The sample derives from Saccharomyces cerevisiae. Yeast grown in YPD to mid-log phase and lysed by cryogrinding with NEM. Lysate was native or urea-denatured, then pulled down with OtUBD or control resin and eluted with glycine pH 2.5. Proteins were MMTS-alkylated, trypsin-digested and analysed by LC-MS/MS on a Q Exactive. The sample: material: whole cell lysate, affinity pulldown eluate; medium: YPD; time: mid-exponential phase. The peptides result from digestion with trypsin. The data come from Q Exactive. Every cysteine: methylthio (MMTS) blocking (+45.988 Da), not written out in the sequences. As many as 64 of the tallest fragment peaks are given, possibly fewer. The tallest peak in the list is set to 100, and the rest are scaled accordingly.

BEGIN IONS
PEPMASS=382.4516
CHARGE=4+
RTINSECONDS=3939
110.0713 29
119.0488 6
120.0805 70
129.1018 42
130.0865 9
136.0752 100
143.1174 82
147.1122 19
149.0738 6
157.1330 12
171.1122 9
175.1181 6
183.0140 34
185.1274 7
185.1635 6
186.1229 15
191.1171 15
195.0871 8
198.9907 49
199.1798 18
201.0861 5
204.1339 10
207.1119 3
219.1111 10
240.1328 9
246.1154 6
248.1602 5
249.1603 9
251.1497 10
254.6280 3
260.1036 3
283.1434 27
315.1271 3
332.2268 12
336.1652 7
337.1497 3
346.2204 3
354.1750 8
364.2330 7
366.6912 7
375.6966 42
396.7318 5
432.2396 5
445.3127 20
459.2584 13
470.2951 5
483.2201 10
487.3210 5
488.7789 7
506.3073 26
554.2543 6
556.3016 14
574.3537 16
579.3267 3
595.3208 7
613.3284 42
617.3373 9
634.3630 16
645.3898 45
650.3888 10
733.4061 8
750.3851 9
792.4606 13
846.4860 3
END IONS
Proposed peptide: EKNEAYFAELGKK, probability 0.98
Modifications: none; Precursor error: -0.2 ppm; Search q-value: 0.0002; From protein: ADP-ribosylation factor GTPase-activating protein GCS1 (GCS1, P35197); Protein's organism: Saccharomyces cerevisiae
Fragment matches:
136.0752 Imm-Y
120.0805 Imm-F
645.3898 y6
129.1018 y1-H2O
445.3127 y4
147.1122 y1
574.3537 y5
792.4606 y7
332.2268 y3
483.2201 b4-H2O
130.0865 y1-NH3
240.1328 b2-H2O
354.1750 b3-H2O
554.2543 b5-H2O
396.7318 y7^2
315.1271 int. NEA